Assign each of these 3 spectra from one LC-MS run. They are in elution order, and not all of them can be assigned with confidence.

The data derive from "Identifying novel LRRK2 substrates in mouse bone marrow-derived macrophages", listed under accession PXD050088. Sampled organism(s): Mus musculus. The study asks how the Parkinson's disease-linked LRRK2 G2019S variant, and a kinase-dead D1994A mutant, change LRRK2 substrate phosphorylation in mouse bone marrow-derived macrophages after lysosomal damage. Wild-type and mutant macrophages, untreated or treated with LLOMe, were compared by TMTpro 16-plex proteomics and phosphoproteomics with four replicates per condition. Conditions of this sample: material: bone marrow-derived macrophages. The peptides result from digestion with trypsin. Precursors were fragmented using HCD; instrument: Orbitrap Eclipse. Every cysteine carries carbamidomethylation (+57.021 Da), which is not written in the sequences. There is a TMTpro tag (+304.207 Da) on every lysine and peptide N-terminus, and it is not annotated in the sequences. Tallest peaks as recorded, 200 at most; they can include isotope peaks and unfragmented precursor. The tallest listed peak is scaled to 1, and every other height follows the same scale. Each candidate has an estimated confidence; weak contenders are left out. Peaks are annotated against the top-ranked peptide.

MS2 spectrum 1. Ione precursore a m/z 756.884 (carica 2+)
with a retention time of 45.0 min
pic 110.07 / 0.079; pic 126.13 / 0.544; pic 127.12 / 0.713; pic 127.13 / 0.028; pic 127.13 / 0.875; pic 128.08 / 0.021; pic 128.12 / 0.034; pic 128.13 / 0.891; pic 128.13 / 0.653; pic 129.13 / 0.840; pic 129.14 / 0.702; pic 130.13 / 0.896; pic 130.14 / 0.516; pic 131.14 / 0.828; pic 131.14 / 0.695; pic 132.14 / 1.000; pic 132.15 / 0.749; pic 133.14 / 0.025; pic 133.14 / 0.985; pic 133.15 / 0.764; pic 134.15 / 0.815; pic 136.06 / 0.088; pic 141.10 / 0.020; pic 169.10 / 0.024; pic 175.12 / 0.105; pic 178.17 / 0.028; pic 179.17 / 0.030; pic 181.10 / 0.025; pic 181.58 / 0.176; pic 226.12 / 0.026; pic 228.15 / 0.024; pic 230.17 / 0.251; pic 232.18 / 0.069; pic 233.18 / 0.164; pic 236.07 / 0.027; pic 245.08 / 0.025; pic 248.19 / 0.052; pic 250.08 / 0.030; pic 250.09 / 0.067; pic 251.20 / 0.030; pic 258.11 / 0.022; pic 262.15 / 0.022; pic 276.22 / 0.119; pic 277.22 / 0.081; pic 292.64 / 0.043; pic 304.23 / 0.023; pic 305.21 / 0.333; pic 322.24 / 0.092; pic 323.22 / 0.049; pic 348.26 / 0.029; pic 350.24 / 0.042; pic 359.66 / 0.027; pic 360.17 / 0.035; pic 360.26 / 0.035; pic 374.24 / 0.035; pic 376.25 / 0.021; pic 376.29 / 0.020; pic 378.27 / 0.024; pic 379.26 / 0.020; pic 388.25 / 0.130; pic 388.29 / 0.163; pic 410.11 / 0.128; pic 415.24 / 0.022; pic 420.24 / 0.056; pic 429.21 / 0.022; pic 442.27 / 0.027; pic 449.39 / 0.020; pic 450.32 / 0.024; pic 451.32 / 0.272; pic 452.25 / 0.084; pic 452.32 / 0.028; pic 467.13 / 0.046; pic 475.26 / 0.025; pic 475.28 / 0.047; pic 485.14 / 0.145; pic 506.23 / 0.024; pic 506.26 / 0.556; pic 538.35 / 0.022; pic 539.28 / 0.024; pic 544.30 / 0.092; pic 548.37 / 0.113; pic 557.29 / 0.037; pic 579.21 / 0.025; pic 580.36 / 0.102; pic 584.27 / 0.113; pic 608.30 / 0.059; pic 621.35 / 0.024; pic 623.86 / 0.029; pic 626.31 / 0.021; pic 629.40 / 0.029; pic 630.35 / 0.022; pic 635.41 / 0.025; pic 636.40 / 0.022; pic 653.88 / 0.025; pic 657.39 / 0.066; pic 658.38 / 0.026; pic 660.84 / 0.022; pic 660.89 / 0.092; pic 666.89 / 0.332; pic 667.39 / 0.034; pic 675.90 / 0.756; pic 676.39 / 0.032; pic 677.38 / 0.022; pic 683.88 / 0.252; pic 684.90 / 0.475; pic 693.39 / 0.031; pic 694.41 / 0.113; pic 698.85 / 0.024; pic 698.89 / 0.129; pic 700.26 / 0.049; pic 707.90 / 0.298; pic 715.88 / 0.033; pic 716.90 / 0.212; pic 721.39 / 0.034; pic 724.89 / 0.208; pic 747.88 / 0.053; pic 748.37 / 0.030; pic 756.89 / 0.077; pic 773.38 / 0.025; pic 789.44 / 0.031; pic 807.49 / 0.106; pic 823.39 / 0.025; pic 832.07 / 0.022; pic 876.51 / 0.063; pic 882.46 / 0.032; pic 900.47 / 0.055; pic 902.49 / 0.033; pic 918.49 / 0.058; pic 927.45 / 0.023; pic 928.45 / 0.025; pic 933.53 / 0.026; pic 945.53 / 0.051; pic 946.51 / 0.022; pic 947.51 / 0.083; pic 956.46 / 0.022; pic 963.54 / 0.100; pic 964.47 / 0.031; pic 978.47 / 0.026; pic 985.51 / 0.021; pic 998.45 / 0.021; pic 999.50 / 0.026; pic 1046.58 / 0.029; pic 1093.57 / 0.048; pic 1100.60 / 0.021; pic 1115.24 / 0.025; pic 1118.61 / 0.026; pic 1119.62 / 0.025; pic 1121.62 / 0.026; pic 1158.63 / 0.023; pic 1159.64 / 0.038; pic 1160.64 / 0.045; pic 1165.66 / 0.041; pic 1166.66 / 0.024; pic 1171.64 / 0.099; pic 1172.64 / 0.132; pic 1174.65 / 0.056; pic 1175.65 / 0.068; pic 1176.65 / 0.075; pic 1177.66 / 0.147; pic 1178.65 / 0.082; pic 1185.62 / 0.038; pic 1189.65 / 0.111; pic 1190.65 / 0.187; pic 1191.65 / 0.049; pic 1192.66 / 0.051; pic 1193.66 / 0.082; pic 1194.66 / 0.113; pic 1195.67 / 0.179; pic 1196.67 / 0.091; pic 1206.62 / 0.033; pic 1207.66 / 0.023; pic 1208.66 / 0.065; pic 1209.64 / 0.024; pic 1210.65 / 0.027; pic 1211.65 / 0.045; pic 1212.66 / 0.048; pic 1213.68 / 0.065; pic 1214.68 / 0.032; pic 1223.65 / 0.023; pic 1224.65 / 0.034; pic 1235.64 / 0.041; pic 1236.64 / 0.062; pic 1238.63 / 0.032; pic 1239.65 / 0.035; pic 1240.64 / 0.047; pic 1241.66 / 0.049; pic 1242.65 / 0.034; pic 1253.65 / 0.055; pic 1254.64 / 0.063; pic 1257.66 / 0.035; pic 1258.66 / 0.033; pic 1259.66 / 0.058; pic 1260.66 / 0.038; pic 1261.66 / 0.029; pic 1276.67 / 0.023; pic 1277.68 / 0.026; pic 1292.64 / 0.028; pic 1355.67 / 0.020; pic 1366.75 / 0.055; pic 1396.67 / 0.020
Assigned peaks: {"451.32": "y1 +K", "580.36": "y2 +E", "694.41": "y3 +N", "807.49": "y4 +L", "452.25": "b1 +M(+15.99)", "539.28": "b2 +S", "676.39": "y3-H2O", "677.38": "y3-NH3", "876.51": "y5-H3PO4", "963.54": "y6-H3PO4", "475.28": "b2-CH4SO", "608.30": "b3-H3PO4", "721.39": "b4-H3PO4", "964.47": "b6-H3PO4", "998.45": "b6-CH4SO", "707.90": "p-H3PO4^2", "724.89": "p-CH4SO^2", "747.88": "p-H2O^2", "748.37": "p-NH3^2", "756.89": "p^2", "305.21": "cleaved tag", "126.13": "tag reporter", "127.12": "tag reporter", "127.13": "tag reporter", "127.13": "tag reporter", "128.12": "tag reporter", "128.13": "tag reporter", "128.13": "tag reporter", "129.13": "tag reporter", "129.14": "tag reporter", "130.13": "tag reporter", "130.14": "tag reporter", "131.14": "tag reporter", "131.14": "tag reporter", "132.14": "tag reporter", "132.15": "tag reporter", "133.14": "tag reporter", "133.14": "tag reporter", "133.15": "tag reporter", "134.15": "tag reporter", "452.32": "y1 M+1"}
Candidates, best first:
1. M(+15.99)SS(+79.97)LNEK (0.75)
2. M(+15.99)S(+79.97)SLNEK (0.15)
Too few site-determining ions to place the modification firmly.

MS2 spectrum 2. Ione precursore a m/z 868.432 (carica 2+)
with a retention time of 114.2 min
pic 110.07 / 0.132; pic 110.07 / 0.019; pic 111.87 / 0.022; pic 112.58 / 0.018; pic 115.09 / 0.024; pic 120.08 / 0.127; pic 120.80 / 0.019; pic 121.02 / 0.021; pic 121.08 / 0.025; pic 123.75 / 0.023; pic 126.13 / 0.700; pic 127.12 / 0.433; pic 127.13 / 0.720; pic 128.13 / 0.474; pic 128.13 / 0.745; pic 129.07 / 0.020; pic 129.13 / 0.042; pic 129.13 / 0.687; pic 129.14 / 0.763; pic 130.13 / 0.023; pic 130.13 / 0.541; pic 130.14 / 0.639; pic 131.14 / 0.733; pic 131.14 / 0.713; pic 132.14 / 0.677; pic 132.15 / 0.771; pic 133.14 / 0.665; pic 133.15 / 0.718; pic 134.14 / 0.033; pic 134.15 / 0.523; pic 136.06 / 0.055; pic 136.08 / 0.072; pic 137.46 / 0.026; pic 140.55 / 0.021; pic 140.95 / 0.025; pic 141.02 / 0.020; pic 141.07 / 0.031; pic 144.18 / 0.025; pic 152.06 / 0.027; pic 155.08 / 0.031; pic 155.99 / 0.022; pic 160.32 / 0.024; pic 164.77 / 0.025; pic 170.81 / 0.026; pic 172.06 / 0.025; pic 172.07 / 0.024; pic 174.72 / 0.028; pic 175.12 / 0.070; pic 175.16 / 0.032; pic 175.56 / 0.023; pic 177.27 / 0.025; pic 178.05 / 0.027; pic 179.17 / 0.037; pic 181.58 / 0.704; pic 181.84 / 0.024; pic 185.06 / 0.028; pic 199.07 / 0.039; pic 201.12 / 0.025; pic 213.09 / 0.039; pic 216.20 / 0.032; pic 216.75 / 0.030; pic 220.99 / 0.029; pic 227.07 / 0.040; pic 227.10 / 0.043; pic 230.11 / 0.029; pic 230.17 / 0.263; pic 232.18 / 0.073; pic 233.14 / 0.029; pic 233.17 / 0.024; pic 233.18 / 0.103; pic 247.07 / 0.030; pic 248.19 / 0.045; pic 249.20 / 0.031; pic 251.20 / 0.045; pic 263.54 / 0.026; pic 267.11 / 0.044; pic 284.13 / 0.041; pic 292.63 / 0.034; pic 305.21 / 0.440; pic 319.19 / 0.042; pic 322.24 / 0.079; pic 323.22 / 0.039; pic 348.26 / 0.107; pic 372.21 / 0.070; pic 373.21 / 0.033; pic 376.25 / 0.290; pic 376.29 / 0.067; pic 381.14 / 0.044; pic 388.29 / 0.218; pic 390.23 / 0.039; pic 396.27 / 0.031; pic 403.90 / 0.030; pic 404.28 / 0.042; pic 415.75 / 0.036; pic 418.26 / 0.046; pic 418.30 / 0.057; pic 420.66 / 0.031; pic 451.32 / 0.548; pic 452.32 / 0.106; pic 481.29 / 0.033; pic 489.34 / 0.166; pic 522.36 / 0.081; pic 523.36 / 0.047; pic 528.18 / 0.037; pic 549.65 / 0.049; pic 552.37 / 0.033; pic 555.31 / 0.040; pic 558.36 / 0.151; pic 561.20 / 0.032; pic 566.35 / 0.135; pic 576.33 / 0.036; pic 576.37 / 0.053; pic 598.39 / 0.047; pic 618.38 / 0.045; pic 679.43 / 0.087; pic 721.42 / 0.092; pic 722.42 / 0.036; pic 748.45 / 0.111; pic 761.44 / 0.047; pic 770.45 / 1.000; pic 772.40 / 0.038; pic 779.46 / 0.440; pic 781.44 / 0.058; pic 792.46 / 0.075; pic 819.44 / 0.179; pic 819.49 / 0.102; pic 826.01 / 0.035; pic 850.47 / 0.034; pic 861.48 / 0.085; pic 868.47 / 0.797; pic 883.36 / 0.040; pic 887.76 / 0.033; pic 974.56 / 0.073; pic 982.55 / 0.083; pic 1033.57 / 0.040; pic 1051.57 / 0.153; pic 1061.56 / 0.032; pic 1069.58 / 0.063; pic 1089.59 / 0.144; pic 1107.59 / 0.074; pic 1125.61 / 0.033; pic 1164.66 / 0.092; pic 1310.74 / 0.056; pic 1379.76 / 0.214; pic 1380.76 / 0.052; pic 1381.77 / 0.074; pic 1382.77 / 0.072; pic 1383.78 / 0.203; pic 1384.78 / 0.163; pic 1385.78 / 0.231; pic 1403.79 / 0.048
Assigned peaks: {"451.32": "y1 +K", "566.35": "y2 +D", "679.43": "y3 +L", "376.25": "b1 +A", "489.34": "b2 +L", "748.45": "y4-H3PO4", "819.49": "y5-H3PO4", "982.55": "y6-H3PO4", "558.36": "b3-H3PO4", "721.42": "b4-H3PO4", "792.46": "b5-H3PO4", "348.26": "a1", "819.44": "p-H3PO4^2", "136.08": "immonium Y", "305.21": "cleaved tag", "126.13": "tag reporter", "127.12": "tag reporter", "127.13": "tag reporter", "128.13": "tag reporter", "128.13": "tag reporter", "129.13": "tag reporter", "129.13": "tag reporter", "129.14": "tag reporter", "130.13": "tag reporter", "130.13": "tag reporter", "130.14": "tag reporter", "131.14": "tag reporter", "131.14": "tag reporter", "132.14": "tag reporter", "132.15": "tag reporter", "133.14": "tag reporter", "133.15": "tag reporter", "134.14": "tag reporter", "134.15": "tag reporter", "452.32": "y1 M+1", "722.42": "b4-H3PO4 M+1"}
Candidates, best first:
1. ALS(+79.97)YAS(+79.97)LDK (0.99)

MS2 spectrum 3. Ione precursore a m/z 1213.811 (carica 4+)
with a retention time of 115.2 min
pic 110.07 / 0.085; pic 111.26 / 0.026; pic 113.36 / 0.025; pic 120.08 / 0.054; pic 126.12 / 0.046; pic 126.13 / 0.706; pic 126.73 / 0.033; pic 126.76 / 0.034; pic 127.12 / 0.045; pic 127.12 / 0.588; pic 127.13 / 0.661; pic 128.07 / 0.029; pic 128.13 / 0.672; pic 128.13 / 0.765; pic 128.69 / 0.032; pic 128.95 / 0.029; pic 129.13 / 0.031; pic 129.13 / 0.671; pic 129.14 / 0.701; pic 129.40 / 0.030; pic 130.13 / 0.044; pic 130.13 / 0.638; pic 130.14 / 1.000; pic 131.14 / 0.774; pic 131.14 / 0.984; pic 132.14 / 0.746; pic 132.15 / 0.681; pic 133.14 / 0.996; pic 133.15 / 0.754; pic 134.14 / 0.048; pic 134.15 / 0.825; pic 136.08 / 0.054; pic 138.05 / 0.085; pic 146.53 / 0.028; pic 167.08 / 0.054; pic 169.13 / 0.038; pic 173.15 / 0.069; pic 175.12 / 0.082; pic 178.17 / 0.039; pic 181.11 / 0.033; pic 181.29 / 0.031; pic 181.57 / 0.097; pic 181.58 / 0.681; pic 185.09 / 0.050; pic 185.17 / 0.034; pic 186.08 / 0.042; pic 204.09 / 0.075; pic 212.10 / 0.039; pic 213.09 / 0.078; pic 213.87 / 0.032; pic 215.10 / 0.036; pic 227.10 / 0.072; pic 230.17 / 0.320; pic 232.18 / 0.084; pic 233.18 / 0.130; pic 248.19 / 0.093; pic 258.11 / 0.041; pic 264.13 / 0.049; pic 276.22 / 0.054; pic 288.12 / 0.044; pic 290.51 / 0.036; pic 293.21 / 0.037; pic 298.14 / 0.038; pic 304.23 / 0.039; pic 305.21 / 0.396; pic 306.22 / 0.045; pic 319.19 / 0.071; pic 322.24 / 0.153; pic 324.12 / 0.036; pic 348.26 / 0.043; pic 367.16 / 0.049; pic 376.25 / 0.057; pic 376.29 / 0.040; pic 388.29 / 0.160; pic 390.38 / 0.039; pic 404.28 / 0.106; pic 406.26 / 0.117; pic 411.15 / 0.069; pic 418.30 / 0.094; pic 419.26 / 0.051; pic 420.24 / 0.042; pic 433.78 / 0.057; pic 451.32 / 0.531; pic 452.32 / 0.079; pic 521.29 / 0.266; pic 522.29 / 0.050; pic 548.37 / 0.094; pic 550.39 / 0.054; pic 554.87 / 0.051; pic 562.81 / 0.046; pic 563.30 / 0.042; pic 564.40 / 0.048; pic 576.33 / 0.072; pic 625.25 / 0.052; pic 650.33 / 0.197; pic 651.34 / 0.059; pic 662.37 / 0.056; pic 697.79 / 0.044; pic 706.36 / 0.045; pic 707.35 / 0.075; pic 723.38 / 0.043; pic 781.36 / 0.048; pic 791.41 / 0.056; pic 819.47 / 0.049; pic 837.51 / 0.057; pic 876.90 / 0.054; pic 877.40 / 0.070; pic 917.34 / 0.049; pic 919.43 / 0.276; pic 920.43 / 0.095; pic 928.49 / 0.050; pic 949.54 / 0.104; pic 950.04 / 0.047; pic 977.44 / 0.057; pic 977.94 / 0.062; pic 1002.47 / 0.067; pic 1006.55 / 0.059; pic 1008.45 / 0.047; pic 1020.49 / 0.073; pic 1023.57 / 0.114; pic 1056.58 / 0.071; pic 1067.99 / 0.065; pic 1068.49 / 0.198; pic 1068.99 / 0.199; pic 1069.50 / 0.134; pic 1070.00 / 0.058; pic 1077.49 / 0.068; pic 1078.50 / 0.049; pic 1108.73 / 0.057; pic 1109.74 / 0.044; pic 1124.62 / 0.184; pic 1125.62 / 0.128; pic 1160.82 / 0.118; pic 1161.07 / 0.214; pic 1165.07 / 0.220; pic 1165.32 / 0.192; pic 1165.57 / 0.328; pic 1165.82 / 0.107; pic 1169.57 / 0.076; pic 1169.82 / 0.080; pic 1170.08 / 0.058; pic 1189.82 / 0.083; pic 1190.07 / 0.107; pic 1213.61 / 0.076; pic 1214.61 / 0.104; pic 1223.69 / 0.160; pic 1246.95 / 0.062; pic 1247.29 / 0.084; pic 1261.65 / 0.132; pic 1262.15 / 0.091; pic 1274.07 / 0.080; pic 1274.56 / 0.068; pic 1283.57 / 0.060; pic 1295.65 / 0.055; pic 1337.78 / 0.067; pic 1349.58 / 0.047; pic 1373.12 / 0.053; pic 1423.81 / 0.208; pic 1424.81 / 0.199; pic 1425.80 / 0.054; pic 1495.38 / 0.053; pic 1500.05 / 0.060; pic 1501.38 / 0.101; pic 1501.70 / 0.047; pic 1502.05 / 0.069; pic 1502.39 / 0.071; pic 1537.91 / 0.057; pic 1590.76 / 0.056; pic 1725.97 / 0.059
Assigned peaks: {"451.32": "y1 +K", "837.51": "y4 +TER", "419.26": "y4^2", "1023.57": "y6 +GE", "1124.62": "y7 +T", "562.81": "y7^2", "1223.69": "y8 +V", "1423.81": "y10 +SL", "819.47": "y12^2 +TI", "406.26": "b1 +T", "521.29": "b2 +D", "650.33": "b3 +E", "707.35": "b4 +G", "919.43": "b6 +PD", "1020.49": "b7 +T", "876.90": "b13^2", "977.44": "b15^2 +NS", "949.54": "y5-NH3", "1006.55": "y6-NH3", "1002.47": "b7-H2O", "1068.49": "b17-H3PO4^2", "288.12": "int(DTA)", "136.08": "immonium Y", "305.21": "cleaved tag", "126.12": "tag reporter", "126.13": "tag reporter", "127.12": "tag reporter", "127.12": "tag reporter", "127.13": "tag reporter", "128.13": "tag reporter", "128.13": "tag reporter", "129.13": "tag reporter", "129.13": "tag reporter", "129.14": "tag reporter", "130.13": "tag reporter", "130.13": "tag reporter", "130.14": "tag reporter", "131.14": "tag reporter", "131.14": "tag reporter", "132.14": "tag reporter", "132.15": "tag reporter", "133.14": "tag reporter", "133.15": "tag reporter", "134.14": "tag reporter", "134.15": "tag reporter", "306.22": "cleaved tag M+1", "452.32": "y1 M+1", "522.29": "b2 M+1", "651.34": "b3 M+1", "877.40": "b13^2 M+1", "920.43": "b6 M+1", "977.94": "b15^2 M+1", "1068.99": "b17-H3PO4^2 M+1", "1069.50": "b17-H3PO4^2 M+2", "1070.00": "b17-H3PO4^2 M+3", "1125.62": "y7 M+1", "1424.81": "y10 M+1", "1425.80": "y10 M+2"}
Candidates, best first:
1. TDEGPDTPSYNRDNSIS(+79.97)PESDVDTAS(+79.97)TISLVTGETERK (0.40)
2. TDEGPDTPSYNRDNSIS(+79.97)PESDVDT(+79.97)ASTISLVTGETERK (0.20)
3. TDEGPDTPSYNRDNSIS(+79.97)PES(+79.97)DVDTASTISLVTGETERK (0.15)
Too few site-determining ions to place the modification firmly.